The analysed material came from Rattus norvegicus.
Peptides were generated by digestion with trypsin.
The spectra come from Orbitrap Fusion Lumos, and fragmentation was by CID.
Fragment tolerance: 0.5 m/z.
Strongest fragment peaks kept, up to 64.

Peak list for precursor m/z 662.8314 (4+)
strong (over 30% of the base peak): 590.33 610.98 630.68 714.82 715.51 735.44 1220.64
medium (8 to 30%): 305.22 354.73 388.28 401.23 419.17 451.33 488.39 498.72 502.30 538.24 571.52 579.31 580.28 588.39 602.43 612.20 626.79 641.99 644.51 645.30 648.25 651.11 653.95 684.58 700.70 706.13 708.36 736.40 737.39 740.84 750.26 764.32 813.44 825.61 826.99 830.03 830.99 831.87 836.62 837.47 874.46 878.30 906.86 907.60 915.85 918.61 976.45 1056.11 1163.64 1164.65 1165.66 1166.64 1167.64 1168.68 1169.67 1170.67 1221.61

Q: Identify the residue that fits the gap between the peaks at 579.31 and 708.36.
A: Between the peaks lies a gap of 129.05, matching glutamate (E), for which the residue mass is 129.04.

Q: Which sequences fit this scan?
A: (+304.21)-NC(+57.02)EQC(+57.02)K(+304.21)PFYFQHPER
Confidence: 99%

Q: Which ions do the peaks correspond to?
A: 401.23 -> y3 | 538.24 -> y4 | 813.44 -> y6 | 976.45 -> y7 | 1220.64 -> y9 | 610.98 -> y9²⁺ | 826.99 -> y10²⁺ | 579.31 -> b2 | 708.36 -> b3 | 714.82 -> b6²⁺ | 918.61 -> b9²⁺ | 1056.11 -> b11²⁺ | 580.28 -> b2 M+1 | 1221.61 -> y9 M+1